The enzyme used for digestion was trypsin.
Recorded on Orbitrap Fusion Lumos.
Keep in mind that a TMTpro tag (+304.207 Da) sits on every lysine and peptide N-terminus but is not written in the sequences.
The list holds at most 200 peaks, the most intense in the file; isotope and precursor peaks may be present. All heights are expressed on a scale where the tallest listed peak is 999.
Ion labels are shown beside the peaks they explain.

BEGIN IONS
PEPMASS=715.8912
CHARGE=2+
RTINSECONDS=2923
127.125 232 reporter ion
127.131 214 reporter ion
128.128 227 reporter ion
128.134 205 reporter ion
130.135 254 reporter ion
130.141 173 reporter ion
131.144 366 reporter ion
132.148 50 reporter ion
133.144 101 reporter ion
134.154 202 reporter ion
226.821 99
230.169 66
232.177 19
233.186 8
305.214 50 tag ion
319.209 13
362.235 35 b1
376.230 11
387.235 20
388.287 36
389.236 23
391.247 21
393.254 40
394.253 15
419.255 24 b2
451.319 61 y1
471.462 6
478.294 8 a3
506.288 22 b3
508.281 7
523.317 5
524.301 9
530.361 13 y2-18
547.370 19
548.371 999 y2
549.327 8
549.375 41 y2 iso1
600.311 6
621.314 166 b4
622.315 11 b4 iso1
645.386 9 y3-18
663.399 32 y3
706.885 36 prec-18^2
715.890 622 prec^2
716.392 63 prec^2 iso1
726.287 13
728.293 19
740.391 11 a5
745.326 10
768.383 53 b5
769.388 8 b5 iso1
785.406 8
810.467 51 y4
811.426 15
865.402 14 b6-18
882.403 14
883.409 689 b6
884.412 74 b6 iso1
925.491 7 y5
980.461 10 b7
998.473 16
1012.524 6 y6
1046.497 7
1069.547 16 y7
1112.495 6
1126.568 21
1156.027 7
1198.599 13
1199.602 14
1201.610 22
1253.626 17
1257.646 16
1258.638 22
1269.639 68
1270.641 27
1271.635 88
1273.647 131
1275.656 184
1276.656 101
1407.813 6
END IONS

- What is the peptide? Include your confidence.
  #1 GGSDFDPK (99%)